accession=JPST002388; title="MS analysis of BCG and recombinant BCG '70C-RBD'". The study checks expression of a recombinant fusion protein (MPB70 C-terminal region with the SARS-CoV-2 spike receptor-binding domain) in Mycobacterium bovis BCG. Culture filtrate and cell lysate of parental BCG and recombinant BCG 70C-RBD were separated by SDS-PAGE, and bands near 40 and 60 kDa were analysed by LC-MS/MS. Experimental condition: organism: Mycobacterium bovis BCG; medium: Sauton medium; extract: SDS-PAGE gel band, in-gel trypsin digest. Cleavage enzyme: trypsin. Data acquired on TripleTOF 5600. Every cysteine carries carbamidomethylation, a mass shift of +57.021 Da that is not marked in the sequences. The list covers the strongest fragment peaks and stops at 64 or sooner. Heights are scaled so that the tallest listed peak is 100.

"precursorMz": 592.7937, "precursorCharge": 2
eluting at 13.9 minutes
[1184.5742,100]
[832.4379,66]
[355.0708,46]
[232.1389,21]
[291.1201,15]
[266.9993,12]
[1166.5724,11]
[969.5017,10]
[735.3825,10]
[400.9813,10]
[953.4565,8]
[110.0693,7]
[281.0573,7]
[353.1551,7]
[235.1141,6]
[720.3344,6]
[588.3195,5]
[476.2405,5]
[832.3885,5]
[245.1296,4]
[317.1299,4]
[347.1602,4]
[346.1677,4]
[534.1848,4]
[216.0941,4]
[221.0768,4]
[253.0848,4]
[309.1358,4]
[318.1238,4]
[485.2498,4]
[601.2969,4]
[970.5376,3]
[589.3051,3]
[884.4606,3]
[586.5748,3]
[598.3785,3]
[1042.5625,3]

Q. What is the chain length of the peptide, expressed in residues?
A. Residues: 10.

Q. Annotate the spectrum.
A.
232.1389 → y2 +GR
588.3195 → y5 +LQD
735.3825 → y6 +F
832.4379 → y7 +P
969.5017 → y8 +H
485.2498 → y8++
216.0941 → b2 +NT
353.1551 → b3 +H
953.4565 → b8
476.2405 → y8-H2O++
601.2969 → int(PFLQD)
110.0693 → imm H

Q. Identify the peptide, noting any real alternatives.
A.
- NTHPFLQDGR	confident, 99%